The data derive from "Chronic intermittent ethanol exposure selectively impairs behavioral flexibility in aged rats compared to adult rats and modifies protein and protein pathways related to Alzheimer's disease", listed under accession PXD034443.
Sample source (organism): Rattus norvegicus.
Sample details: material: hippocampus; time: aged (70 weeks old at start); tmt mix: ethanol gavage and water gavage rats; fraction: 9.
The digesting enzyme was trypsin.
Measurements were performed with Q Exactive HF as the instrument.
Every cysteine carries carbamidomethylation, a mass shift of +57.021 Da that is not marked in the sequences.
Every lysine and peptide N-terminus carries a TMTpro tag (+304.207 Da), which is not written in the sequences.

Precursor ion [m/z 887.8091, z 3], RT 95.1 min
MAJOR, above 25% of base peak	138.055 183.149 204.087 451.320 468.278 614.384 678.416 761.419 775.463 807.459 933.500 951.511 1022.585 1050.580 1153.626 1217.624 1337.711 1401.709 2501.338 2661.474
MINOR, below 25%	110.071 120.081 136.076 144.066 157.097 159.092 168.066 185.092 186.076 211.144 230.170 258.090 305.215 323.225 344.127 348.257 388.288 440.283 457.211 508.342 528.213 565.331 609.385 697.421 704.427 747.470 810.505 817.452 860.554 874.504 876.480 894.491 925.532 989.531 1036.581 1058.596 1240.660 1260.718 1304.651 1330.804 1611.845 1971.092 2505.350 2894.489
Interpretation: YPLESGVPLPSPMDLM(+15.99)YK - 99%
Elemental formula: C110[13C]14H195N21[15N]4O34S2; Matched intensity: 71%; Source protein: 1-phosphatidylinositol 4,5-bisphosphate phosphodiesterase beta-1 (Plcb1, P10687); Location: 444-461; Taxon: Rattus norvegicus
Fragment matches: 451.320 y1 | 614.384 y2 | 761.419 y3 | 874.504 y4 | 989.531 y5 | 1217.624 y7 | 1304.651 y8 | 1401.709 y9 | 1611.845 y11 | 468.278 b1 | 565.331 b2 | 678.416 b3 | 807.459 b4 | 894.491 b5 | 951.511 b6 | 1050.580 b7 | 1260.718 b9 | 697.421 y3-CH4SO | 810.505 y4-CH4SO | 925.532 y5-CH4SO | 1153.626 y7-CH4SO | 1240.660 y8-CH4SO | 1337.711 y9-CH4SO | 876.480 b5-H2O | 933.500 b6-H2O | 440.283 a1 | 1022.585 a7 | 157.097 int(GV) | 183.149 int(PL-CO) | 185.092 int(PS) | 211.144 int(PL) | 344.127 int(PMD) | 457.211 int(PMDL) | 528.213 int(PSPMD) | 136.076 imm(Y) | 305.215 intact tag